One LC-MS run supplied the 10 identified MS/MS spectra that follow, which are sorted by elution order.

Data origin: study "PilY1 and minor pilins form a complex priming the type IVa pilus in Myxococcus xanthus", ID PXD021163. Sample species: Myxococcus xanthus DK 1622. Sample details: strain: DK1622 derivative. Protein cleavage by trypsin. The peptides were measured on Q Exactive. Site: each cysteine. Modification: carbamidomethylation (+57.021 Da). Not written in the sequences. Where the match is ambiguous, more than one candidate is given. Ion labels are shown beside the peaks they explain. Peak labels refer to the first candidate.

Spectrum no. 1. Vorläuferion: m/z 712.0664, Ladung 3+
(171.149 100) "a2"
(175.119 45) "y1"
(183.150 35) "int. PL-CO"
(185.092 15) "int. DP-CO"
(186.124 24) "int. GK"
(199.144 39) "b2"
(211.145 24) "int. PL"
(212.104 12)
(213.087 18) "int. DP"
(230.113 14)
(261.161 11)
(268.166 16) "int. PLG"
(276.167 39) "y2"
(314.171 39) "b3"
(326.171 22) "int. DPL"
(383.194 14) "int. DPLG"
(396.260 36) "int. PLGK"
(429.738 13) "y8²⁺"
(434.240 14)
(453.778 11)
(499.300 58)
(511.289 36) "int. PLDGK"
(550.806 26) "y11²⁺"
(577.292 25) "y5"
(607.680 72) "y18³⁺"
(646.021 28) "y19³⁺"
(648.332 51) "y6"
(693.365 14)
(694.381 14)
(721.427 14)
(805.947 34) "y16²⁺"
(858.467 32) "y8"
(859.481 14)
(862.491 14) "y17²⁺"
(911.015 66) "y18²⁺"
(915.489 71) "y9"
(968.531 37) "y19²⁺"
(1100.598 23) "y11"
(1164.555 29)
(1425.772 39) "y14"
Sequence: VVDPLGKPLDGKGPIAATETR
Est. probability: 0.99

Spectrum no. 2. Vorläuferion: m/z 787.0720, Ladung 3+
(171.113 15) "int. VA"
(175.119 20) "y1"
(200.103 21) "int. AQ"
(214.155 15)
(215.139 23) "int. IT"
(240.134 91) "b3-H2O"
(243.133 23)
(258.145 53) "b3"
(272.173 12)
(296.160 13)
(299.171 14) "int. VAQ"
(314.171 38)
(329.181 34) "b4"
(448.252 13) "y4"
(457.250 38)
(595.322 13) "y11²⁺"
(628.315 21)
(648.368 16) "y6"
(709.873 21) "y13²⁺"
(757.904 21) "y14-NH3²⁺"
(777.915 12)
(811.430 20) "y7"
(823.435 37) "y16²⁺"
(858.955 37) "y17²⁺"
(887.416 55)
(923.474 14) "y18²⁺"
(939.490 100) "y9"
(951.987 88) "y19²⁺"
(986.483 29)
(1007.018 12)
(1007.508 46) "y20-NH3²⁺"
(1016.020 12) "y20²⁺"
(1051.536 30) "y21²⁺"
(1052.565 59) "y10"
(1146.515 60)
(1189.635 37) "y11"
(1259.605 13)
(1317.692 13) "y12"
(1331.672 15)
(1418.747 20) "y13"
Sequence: ASVAQGEAGGITQHIGAYSITTAR
Est. probability: 0.99

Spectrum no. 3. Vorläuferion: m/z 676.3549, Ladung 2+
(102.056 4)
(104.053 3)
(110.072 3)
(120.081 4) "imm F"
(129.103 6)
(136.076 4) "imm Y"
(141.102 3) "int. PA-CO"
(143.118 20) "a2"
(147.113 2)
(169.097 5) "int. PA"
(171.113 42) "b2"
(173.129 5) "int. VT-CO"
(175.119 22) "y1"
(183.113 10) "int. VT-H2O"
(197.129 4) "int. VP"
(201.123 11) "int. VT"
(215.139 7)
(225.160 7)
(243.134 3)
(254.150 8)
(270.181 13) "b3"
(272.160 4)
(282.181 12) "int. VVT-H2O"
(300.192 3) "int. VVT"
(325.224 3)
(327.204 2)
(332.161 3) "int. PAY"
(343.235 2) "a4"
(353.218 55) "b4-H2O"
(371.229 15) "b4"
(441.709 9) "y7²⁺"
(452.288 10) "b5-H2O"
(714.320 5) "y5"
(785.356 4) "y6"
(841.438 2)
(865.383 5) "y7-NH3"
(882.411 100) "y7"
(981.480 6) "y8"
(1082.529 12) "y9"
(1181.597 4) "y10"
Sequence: AVVTVPAYFNDR
Est. probability: 0.99

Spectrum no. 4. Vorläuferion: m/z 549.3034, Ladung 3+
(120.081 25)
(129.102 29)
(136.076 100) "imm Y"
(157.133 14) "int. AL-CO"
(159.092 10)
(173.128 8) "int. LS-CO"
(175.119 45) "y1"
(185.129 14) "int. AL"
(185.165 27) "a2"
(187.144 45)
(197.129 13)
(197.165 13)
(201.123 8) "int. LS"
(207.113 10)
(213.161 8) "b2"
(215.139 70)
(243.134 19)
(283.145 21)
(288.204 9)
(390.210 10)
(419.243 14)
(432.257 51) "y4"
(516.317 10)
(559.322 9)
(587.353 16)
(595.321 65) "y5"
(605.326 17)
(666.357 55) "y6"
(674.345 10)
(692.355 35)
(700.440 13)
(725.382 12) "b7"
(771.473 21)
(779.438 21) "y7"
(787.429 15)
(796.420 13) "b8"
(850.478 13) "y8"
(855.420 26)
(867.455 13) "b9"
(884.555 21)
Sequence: LVNEPTAAALAYGLSR
Est. probability: 0.99
Probable second peptide in the scan: TLLAIAAGLQK/2 at m/z 549.85, with b2 215.139, y5 516.317, y6 587.353, y7 700.440, y8 771.473, y9 884.555

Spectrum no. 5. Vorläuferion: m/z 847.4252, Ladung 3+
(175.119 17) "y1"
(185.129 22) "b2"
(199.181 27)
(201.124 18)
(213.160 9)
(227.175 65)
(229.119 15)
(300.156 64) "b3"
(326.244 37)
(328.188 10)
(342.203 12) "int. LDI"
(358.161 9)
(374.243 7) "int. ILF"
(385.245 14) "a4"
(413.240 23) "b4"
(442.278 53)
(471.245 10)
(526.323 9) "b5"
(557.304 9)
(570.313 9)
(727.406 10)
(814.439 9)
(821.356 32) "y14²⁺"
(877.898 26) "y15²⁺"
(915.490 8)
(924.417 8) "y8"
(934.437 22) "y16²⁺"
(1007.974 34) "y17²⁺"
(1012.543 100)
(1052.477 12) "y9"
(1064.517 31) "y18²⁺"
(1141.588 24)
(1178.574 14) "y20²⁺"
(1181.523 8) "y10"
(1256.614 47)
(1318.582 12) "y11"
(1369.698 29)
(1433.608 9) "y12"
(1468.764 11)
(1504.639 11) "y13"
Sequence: ALDILFILHADHEQNCSTTSVR
Est. probability: 0.99
Probable second peptide in the scan: LLVLDEPTSGLDPLGR/2 at m/z 847.97, with b2 227.175, b3 326.244, y4 442.278, y5 557.304, y7 727.406, y8 814.439, y9 915.490, y10 1012.543, y11 1141.588, y12 1256.614, y13 1369.698, y14 1468.764

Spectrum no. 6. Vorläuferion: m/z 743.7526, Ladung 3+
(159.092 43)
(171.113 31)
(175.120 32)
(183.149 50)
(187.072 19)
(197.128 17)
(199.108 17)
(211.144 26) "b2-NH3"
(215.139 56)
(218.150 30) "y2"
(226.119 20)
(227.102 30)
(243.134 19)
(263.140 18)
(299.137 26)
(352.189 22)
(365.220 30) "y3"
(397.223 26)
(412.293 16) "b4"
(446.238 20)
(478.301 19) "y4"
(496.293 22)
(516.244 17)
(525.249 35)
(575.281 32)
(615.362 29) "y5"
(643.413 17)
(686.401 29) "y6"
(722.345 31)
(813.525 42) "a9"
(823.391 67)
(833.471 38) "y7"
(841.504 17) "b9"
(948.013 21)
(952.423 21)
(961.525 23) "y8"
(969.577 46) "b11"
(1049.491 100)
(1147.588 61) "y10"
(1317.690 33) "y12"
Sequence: KVALITGASAGLGEQFAHLFAK
Est. probability: 0.99

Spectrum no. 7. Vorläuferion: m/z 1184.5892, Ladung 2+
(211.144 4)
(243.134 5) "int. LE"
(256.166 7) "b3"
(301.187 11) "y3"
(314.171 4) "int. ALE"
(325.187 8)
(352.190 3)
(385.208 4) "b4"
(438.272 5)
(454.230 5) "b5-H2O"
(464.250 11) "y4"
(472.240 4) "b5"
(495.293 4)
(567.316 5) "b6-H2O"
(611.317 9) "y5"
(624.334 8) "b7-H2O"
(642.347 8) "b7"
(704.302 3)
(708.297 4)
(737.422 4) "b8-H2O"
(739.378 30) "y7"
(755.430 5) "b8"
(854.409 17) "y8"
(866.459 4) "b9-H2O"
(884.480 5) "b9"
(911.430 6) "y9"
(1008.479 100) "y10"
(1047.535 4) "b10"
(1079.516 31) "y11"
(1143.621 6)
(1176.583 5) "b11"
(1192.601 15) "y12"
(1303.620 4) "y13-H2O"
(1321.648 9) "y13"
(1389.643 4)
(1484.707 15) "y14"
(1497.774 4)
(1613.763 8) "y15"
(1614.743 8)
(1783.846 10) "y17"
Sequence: AALESLGLEYELAPGDGAFYGPK
Est. probability: 0.99

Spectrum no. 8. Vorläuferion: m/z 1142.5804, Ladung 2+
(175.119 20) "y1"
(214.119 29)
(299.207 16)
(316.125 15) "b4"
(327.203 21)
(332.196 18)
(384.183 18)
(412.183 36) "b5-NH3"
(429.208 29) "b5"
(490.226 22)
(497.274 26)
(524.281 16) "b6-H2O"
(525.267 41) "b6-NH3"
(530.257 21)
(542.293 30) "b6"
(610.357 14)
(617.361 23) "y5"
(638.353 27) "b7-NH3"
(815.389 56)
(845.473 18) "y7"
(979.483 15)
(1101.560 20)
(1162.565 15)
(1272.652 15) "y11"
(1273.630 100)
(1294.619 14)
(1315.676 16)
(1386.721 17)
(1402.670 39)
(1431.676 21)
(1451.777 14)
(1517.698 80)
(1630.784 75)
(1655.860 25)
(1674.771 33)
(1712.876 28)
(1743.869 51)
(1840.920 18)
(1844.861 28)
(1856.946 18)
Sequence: SGGNLLLLDEPTNDLDVETLR
Est. probability: 0.90
Probable second peptide in the scan: FALLGAGPTAATLGTLATQPEER/2 at m/z 1143.11, with b3 332.196, y4 530.257, y10 1101.560, y13 1386.721, y16 1655.860, y17 1712.876

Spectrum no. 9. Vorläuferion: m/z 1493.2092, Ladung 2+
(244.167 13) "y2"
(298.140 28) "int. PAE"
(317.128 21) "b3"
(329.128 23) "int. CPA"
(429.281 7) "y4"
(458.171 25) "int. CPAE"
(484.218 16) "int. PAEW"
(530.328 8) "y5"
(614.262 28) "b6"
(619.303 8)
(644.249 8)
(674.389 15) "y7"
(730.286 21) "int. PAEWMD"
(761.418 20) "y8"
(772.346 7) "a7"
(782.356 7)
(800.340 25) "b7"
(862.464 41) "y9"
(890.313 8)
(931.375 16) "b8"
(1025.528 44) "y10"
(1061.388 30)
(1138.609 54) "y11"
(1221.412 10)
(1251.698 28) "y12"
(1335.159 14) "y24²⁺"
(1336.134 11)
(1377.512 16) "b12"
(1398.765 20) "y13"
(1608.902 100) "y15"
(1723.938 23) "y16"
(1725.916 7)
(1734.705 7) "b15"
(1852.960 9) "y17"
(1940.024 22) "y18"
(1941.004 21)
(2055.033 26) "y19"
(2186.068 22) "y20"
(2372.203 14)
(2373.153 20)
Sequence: GVCPAEWMDSEDPLFILYTSGSTGKPK
Est. probability: 0.99

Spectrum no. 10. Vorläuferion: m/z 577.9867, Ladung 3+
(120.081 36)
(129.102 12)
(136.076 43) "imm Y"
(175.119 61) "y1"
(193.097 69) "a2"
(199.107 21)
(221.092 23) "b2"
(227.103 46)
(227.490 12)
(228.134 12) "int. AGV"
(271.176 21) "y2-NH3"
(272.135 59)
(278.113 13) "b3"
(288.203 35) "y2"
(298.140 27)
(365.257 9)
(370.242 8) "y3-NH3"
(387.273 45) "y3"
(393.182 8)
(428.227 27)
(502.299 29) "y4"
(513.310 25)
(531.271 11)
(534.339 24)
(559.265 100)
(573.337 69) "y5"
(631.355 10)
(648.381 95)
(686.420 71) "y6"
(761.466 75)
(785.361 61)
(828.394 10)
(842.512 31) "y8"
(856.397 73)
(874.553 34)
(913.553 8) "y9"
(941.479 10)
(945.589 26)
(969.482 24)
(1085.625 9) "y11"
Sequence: GYGAGAAVTAAGVLADVLR
Est. probability: 0.99